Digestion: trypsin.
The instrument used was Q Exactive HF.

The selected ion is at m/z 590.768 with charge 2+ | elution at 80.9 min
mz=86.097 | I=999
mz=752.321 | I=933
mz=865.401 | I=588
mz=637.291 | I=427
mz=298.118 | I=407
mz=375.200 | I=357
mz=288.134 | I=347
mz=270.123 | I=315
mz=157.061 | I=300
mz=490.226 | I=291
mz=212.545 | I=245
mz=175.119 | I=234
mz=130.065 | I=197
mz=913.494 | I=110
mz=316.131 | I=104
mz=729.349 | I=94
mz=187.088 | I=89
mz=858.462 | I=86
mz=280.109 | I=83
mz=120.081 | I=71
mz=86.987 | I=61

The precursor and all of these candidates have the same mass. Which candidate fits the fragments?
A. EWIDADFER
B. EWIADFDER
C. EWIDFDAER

C fits best.

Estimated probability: 0.99
Fragment annotation: 86.097 (imm. L/I) | 752.321 (y6) | 865.401 (y7) | 637.291 (y5) | 298.118 (b2-H2O) | 375.200 (y3) | 288.134 (a2) | 490.226 (y4) | 175.119 (y1) | 316.131 (b2) | 120.081 (imm. F)